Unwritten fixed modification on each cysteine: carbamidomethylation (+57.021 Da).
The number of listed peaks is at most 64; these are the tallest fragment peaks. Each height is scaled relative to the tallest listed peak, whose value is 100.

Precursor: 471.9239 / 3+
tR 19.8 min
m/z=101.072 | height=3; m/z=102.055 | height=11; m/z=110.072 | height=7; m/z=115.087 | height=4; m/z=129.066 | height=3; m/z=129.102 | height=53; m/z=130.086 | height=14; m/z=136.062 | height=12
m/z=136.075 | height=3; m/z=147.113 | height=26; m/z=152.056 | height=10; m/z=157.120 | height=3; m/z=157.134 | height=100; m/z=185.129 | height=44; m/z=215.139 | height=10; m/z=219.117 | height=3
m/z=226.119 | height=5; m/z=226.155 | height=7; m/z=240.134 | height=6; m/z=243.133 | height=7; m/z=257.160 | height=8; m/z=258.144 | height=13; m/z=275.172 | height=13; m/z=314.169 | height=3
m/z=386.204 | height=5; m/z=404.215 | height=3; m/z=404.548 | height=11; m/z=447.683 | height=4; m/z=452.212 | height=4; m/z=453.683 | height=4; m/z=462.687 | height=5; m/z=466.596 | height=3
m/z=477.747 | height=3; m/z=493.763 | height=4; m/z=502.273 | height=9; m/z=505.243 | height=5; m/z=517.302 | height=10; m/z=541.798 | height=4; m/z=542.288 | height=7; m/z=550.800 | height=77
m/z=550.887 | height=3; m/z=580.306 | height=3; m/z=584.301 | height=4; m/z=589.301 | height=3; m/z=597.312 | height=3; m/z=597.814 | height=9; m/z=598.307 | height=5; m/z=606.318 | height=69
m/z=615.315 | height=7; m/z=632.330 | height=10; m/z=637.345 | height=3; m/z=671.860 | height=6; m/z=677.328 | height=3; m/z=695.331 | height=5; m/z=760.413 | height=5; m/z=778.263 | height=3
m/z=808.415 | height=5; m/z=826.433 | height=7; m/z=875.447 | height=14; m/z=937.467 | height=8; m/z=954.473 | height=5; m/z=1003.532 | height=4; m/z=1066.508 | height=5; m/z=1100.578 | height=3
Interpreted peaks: 147.11 y1 +K, 275.17 y2 +Q, 404.22 y3 +E, 517.30 y4 +L, 632.33 y5 +D, 760.41 y6 +K, 875.45 y7 +D, 1003.53 y8 +K, 502.27 y8²⁺, 1100.58 y9 +P, 550.80 y9²⁺, 615.32 y10²⁺ +E, 671.86 y11²⁺ +L, 185.13 b2 +AL, 314.17 b3 +E, 129.10 y1-H2O, 130.09 y1-NH3, 257.16 y2-H2O, 258.14 y2-NH3, 386.20 y3-H2O, 493.76 y8-NH3²⁺, 541.80 y9-H2O²⁺, 542.29 y9-NH3²⁺, 606.32 y10-H2O²⁺, 157.13 a2, 215.14 int. LE-CO, 226.16 int. PK, 243.13 int. LE, 584.30 int. PKDKD, 101.07 imm. Q, 102.06 imm. E
First choice: ALEPKDKDLEQK
Confidence: almost certain
Next best: none found
Mods: none
Elemental formula: C61H104N16O22
Monoisotopic mass: 1412.7511 Da
Matched intensity: 77%
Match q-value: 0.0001
Protein: Microtubule-associated protein 1A (MAP1A, P78559)
Organism: Homo sapiens
Measured neutral mass: 1412.750 Da

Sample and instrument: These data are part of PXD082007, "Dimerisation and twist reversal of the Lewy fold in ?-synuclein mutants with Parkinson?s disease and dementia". Organism of origin: Homo sapiens. Protease: trypsin. These are HCD spectra.